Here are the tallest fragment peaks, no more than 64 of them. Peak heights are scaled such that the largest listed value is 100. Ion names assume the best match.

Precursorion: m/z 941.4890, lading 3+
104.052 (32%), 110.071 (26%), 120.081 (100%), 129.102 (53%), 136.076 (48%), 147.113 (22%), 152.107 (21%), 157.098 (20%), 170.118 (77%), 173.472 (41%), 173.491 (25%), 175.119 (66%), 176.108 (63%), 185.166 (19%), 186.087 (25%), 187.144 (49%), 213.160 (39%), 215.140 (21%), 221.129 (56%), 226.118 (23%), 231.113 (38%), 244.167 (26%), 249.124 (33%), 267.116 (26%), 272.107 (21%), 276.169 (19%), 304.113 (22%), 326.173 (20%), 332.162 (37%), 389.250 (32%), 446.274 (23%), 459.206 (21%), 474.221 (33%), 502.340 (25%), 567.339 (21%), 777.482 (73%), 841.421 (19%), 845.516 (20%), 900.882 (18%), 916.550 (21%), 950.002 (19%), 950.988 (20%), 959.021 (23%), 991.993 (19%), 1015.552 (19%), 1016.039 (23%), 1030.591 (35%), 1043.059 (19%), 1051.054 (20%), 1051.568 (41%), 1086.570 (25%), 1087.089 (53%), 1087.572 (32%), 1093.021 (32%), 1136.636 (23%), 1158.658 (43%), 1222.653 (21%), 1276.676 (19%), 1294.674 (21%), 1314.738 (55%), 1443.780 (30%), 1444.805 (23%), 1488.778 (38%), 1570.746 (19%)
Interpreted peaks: {"175.119": "y1+ +R", "276.169": "y2+ +T", "389.250": "y3+ +L", "502.340": "y4+ +I", "845.516": "y6+ +K[hydroxyisobutyryl]E", "916.550": "y7+ +A", "1030.591": "y8+ +N", "1158.658": "y9+ +Q", "1314.738": "y11+ +GV", "1443.780": "y12+ +E", "1015.552": "y17++", "1051.054": "y18++ +A", "1086.570": "y19++ +A", "249.124": "b2+ +FT", "950.002": "y16-H2O++", "231.113": "b2-H2O+", "332.162": "b3-H2O+", "221.129": "a2+", "304.113": "int TSD", "474.221": "int ETDK", "120.081": "F immonium"}
Candidate sequences:
- FTTSDVAAIETDKEGVQNAK[hydroxyisobutyryl]EILTR - 90%
Modified residues: hydroxyisobutyrylation on K20; Molecular formula: C121H200N32O45; Theoretical neutral mass: 2821.4345 Da; Precursor error: +3.8 ppm; Backbone bonds with an ion: 14 of 24; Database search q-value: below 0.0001; From protein: Hexokinase-1 (Hk1, P17710); Species: Mus musculus; Measured neutral mass: 2821.445 Da; Residues the ladder does not order: F1-T2, T3-V6, I9-K13, G15-V16, K20-E21

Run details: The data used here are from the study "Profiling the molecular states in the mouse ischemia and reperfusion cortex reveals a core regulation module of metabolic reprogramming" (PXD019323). Taxonomy: Mus musculus. Digestion of the proteins employed trypsin. Peptides were fragmented with HCD and the spectra were recorded on Q Exactive Plus.